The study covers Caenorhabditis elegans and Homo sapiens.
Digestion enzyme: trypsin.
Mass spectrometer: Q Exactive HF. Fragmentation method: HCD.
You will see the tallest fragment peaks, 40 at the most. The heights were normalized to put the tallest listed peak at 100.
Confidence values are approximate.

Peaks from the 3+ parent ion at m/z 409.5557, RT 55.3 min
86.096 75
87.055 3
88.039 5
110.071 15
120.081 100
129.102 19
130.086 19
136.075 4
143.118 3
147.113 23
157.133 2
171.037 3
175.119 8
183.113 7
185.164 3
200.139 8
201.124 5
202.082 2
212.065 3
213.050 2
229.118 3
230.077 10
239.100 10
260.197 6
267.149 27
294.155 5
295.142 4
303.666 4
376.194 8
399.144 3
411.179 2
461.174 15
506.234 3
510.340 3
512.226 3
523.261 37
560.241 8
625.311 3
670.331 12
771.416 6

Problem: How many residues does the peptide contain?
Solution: The peptide is 10 residues long.

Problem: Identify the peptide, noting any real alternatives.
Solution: LDNLTC[+57.0215]HLLK (firm)

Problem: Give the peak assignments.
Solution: 86.096 [imm(L/I)]; 87.055 [imm(N)]; 88.039 [imm(D)]; 110.071 [imm(H)]; 129.102 [y1-18]; 130.086 [y1-17]; 147.113 [y1]; 201.124 [a2]; 229.118 [b2]; 260.197 [y2]; 399.144 [internal-TC[+57.0215]H]; 411.179 [internal-C[+57.0215]HL]; 510.340 [y4]; 512.226 [internal-LTC[+57.0215]H]; 771.416 [y6]

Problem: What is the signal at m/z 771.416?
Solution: m/z 771.416 = y6; the last 6 residues (TCHLLK), charge 1+.

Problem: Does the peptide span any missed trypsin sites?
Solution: Missed sites: 0.

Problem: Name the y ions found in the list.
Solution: y1, y2, y4 and y6.

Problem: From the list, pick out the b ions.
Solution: b2.